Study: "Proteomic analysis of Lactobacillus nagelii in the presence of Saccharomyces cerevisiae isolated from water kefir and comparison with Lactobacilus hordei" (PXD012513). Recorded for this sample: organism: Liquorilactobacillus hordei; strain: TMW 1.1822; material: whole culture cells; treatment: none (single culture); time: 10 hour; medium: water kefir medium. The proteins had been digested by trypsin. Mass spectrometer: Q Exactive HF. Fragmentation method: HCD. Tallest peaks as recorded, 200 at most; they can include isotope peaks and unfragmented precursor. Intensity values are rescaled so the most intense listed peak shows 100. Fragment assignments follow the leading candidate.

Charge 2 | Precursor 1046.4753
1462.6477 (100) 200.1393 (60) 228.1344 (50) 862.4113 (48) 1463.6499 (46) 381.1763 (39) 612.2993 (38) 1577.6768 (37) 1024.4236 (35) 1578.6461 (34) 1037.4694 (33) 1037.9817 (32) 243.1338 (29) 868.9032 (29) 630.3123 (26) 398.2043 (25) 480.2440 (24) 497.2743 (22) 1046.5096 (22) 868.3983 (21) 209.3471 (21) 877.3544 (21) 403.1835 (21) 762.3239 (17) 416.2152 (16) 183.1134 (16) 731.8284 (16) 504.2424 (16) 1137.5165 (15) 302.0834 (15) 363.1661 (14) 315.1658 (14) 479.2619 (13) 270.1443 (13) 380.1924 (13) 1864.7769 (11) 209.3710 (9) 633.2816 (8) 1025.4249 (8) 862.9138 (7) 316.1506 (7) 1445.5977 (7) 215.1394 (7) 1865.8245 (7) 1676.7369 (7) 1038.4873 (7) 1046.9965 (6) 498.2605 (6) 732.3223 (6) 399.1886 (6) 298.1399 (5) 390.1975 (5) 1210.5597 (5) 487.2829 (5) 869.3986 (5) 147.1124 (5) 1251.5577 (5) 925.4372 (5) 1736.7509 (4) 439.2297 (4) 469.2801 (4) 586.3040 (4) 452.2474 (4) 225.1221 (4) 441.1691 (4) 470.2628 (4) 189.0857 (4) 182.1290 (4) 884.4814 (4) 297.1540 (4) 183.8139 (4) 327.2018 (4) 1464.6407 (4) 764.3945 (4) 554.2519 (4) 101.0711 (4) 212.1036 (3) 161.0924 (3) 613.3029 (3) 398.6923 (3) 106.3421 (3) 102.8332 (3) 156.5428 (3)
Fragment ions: a1 101.0711; y1 147.1124; int ST-CO 161.0924; int ST 189.0857; a2 200.1393; int PN 212.1036; b2 228.1344; b3-H2O 297.1540; b3-NH3 298.1399; b3 315.1658; y3-NH3 316.1506; y4 390.1975; b4-H2O 398.2043; b4-NH3 399.1886; int STVD 403.1835; b4 416.2152; int PNNL 439.2297; b5-H2O 497.2743; b5-NH3 498.2605; y5 504.2424; b6-H2O 612.2993; b6-H2O isotope 613.3029; b6 630.3123; y6 633.2816; y13++ 731.8284; y7 762.3239; y8 877.3544; y9 1024.4236; y9 isotope 1025.4249; prec-H2O++ 1037.4694; y10 1137.5165; y11 1251.5577; y13-NH3 1445.5977; y13 1462.6477; y13 isotope 1463.6499; y13 2nd isotope 1464.6407; y14 1577.6768; y15 1676.7369
Candidates:
#1 QVSTVDPNNLFDEENGGEK: 99%
Mods: none | Theoretical neutral mass: 2090.9393 Da | Error: -1.5 ppm | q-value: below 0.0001 | Protein match: Alkaline-shock protein (BSQ49_06840, A0A3Q8CCD4) | Order not shown by the fragments: Q1-V2, P7-N8, G16-E18